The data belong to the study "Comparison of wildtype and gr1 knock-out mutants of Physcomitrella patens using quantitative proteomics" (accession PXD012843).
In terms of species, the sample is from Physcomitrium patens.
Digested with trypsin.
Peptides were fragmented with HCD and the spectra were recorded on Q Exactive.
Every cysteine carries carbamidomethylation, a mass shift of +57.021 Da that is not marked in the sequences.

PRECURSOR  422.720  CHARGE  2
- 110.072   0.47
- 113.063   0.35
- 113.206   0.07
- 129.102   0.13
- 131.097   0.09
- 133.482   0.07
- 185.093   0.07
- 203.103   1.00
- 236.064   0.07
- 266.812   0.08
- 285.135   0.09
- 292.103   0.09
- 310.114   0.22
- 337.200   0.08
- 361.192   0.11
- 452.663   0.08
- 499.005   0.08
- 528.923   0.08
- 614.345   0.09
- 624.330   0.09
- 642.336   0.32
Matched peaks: y2 (203.103); immonium H (110.072); b6 (642.336); b7-H2O 2+ (361.192); a6 (614.345); b6-H2O (624.330); int. HF (285.135); b3 (337.200); y2-H2O (185.093)
Ranked matches:
1) KAHFSAPS: weak, 45%
2) none of these: weak, 55%